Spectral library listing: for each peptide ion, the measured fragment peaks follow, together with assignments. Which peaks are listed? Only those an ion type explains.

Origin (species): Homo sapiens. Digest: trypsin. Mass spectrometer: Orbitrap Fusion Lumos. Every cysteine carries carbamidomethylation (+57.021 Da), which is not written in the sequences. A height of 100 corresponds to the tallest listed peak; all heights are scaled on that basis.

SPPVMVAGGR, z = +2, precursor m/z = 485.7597
786.427|100 [y8]
157.097|50 [a2]
442.244|25 [y9++]
590.308|21 [y6]
185.092|19 [b2]
689.376|11 [y7]
459.267|8 [y5]
393.718|8 [y8++]
360.199|7 [y4]
169.133|7 [internal-PV-CO]
197.128|6 [internal-PV]
175.119|6 [y1]
282.145|4 [b3]
381.212|3 [b4]
289.163|3 [y3]
353.218|2 [a4]
264.134|2 [b3-H2O]
328.169|2 [internal-PVM]
343.171|1 [y4-NH3]
769.403|1 [y8-NH3]
294.181|1 [internal-PPV]
512.257|1 [b5]
Reliability: 0.99